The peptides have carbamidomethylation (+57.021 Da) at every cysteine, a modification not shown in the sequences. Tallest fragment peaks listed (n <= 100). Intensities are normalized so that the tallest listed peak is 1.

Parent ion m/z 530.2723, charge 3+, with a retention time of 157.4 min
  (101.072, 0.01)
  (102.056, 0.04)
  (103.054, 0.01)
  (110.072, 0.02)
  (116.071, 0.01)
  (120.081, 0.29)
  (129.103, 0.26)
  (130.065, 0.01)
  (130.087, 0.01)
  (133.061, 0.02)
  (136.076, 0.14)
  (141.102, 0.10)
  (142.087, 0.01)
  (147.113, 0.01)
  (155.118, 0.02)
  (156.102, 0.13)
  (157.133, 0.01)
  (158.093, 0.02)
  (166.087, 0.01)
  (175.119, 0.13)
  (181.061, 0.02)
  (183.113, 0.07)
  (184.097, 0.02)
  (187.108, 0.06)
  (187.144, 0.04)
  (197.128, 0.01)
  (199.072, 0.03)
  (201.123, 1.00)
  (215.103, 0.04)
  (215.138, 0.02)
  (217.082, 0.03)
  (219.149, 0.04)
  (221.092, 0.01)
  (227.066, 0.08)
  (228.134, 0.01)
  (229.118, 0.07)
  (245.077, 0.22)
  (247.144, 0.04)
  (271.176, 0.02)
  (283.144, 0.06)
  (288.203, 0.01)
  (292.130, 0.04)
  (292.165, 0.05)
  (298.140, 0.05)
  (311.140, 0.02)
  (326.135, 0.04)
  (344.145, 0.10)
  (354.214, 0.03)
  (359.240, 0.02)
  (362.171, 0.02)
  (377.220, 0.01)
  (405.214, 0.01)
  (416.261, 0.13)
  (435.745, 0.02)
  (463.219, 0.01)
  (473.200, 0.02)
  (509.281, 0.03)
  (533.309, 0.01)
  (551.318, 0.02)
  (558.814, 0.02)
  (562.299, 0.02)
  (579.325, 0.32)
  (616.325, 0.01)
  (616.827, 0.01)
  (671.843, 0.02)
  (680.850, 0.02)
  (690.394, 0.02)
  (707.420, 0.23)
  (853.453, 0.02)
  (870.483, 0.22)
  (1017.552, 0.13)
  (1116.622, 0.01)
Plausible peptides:
- DIEDVFYKYGAIR (prob. 99%)
Cleavages seen: 11 of 12
Protein: Serine/arginine-rich splicing factor 1 (SRSF1, Q07955)
Residues: 31-43
Residues whose order the peaks leave open: D1-I2
Peak identities: 102.056 Imm-E; 120.081 Imm-F; 136.076 Imm-Y; 158.093 y1-17; 175.119 y1; 187.108 internal-DV-28; 201.123 a2; 215.103 internal-DV; 217.082 internal-ED-28; 219.149 internal-VF-28; 221.092 internal-YG; 227.066 internal-ED-18; 229.118 b2; 245.077 internal-ED; 247.144 internal-VF; 271.176 y2-17; 283.144 internal-FY-28; 288.203 y2; 292.130 internal-YGA; 292.165 internal-YK; 311.140 internal-FY; 326.135 internal-EDV-18; 344.145 internal-EDV; 354.214 y6^2; 359.240 y3; 362.171 internal-DVF; 405.214 internal-YGAI; 416.261 y4; 435.745 y7^2; 509.281 y8^2; 558.814 y9^2; 562.299 y5-17; 579.325 y5; 616.325 y10^2; 616.827 y10^2 M+1; 671.843 y11-18^2; 680.850 y11^2; 690.394 y6-17; 707.420 y6; 853.453 y7-17; 870.483 y7; 1017.552 y8; 1116.622 y9

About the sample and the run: Source organism: Homo sapiens. Experimental condition: material: peripheral blood mononuclear cells; treatment: untreated control; extract: nuclear proteins; method: Q Exactive LC-MS/MS. Digested with trypsin. Fragmentation technique: HCD.